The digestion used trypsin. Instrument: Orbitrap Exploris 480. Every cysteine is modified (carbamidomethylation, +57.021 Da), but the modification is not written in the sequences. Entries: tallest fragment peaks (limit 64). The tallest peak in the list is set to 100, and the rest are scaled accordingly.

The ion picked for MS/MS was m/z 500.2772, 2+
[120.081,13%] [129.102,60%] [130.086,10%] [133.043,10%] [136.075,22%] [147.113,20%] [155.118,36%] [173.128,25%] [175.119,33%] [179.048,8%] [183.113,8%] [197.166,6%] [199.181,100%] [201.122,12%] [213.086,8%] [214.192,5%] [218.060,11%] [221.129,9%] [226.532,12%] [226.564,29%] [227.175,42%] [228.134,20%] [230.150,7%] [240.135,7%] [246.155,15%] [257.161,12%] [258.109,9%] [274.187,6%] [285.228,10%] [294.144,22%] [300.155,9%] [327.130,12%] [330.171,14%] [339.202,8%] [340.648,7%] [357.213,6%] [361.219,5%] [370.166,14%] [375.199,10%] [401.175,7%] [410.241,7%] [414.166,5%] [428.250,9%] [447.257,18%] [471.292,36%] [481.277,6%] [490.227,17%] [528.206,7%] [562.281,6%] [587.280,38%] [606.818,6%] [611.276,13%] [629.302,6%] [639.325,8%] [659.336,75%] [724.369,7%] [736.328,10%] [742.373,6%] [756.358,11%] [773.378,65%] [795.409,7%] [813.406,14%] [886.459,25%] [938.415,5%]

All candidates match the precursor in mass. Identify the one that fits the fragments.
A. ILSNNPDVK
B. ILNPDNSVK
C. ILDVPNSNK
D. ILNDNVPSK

Candidate B.

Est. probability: 99%
Fragment ions: 129.102: y1-H2O | 130.086: y1-NH3 | 147.113: y1 | 199.181: a2 | 227.175: b2 | 327.130: internal-NPD | 330.171: y6 2+ | 447.257: y4 | 562.281: y5 | 659.336: y6 | 756.358: y7-NH3 | 773.378: y7 | 886.459: y8